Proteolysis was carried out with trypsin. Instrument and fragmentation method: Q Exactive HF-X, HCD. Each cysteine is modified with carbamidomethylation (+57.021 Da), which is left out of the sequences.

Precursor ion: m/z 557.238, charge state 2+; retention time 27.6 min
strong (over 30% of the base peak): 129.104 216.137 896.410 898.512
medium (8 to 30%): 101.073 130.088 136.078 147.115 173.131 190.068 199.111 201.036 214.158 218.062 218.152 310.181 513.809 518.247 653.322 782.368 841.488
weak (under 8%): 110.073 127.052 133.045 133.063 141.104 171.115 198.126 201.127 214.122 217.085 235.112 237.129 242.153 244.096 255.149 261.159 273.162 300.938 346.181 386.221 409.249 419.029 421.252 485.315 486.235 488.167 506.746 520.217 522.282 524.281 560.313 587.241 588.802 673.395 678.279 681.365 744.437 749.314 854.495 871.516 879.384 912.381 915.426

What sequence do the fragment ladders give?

A precursor at m/z 557.238 with charge 2+ means a neutral mass of 1112.461 Da.

y series | from C-terminus | start H2O + H+ (19.018):
y1 147.115: +128.097 = K
y2 310.181: +163.066 = Y
y3 409.249: +99.068 = V
y4 524.281: +115.032 = D
y5 653.322: +129.041 = E
y6 782.368: +129.046 = E
y7 896.410: +114.042 = N
Final y -> MH+: 217.06 = maybe C(+57.02) + G; order not shown

The steps fix {217.06}NEEDVYK, where a mass stands for residues that they leave open.

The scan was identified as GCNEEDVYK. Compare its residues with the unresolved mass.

217.06 Da is GC[Carbamidomethyl], whose residues add up to 217.052.
Whole peptide: calculated 1112.444 Da, measured 1112.461.

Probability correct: 99%
Matched peaks: 129.104 y1-H2O | 130.088 y1-NH3 | 133.045 immonium C(cam) | 136.078 immonium Y | 147.115 y1 | 190.068 a2 | 218.062 b2 | 310.181 y2 | 409.249 y3 | 488.167 int. NEED | 520.217 y8-NH3²⁺ | 524.281 y4 | 653.322 y5 | 782.368 y6 | 879.384 y7-NH3 | 896.410 y7
Likely co-fragmented peptide: SKGPAINEVAK (2+, m/z 557.32): 216.137 b2 | 218.152 y2 | 273.162 b3 | 560.313 y5 | 673.395 y6 | 744.437 y7 | 841.488 y8 | 898.512 y9